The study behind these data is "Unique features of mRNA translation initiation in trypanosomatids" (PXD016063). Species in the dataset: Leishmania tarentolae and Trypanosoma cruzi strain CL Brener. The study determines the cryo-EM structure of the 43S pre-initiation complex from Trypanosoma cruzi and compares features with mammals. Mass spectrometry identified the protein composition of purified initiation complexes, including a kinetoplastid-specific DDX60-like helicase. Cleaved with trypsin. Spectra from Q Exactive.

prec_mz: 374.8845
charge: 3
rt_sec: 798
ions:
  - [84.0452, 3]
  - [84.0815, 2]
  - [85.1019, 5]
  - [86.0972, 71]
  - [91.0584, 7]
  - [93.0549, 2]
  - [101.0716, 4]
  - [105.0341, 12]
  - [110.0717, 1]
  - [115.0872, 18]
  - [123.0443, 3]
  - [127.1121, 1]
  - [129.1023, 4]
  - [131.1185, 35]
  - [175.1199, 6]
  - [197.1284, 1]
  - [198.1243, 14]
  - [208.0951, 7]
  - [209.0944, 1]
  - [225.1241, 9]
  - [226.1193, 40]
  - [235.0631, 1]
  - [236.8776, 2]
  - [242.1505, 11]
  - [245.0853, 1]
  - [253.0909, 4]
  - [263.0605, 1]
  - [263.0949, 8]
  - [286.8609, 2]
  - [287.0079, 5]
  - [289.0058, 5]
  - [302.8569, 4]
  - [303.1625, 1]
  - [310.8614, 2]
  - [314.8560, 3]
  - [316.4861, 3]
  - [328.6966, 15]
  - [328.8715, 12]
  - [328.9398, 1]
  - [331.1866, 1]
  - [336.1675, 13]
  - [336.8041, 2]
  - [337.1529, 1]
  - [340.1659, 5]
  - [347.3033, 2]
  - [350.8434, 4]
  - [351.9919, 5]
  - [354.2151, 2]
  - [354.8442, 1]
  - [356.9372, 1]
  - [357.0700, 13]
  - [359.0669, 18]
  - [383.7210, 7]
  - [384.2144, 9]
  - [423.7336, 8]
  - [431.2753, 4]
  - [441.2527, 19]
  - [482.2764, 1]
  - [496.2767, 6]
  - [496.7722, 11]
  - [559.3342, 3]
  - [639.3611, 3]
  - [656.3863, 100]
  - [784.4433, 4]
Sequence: LQPQPQKQR [almost certain]
Modifications: none; Theoretical neutral mass: 1121.6305 Da; Explained intensity: 58%; Bond coverage: 6 of 8; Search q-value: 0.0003; Measured neutral mass: 1121.632 Da; Order not fixed by the main ion series: L1-Q2, K7-Q8
Explained peaks: 84.0452 -> immonium Q-NH3, 84.0815 -> immonium K-NH3, 86.0972 -> immonium L/I, 101.0716 -> immonium Q, 175.1199 -> y1, 198.1243 -> int QP-CO, 225.1241 -> b2-NH3, 226.1193 -> int QP, 242.1505 -> b2, 328.6966 -> y5²⁺, 354.2151 -> int PQK, 384.2144 -> y6-NH3²⁺, 431.2753 -> y3, 441.2527 -> y7²⁺, 482.2764 -> int QPQK, 496.7722 -> y8-NH3²⁺, 559.3342 -> y4, 639.3611 -> y5-NH3, 656.3863 -> y5, 784.4433 -> y6